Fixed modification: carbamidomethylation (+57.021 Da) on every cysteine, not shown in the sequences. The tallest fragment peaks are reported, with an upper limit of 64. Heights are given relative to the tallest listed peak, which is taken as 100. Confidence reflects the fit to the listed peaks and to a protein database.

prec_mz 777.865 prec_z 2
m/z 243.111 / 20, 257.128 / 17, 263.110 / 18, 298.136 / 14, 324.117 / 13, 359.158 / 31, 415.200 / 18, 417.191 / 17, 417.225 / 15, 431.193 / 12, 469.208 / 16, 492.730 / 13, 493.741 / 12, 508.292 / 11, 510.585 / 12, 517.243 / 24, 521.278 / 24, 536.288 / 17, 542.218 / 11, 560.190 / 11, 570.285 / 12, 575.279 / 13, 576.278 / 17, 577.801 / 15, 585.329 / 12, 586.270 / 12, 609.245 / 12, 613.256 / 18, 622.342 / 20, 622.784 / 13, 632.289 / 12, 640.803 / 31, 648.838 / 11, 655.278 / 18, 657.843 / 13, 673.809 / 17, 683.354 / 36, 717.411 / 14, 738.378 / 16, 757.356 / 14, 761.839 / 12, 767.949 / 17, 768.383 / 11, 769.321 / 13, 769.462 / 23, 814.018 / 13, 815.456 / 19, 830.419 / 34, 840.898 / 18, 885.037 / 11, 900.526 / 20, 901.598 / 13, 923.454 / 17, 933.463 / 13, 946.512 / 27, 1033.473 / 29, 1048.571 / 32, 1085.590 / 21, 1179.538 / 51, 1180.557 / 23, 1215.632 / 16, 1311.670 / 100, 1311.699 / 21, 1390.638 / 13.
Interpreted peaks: b5 (536.288); b6 (683.354); b7 (830.419); b10 (1179.538); b11 2+ (640.803); y3-NH3 (359.158); b12-H2O (1390.638); a5 (508.292)
Peptide call: AVLDHFFSDFTQQ, 0.65 / something else, 0.35

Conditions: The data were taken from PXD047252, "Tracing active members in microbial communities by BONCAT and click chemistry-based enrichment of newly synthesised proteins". The study covers Saccharomyces cerevisiae and Escherichia coli str. K-12 substr. W3110. Experimental condition: extract: newly synthesised protein eluate (amino acid-blocked streptavidin beads). enzyme=trypsin. Which instrument? Bruker Daltonics timsTOF series.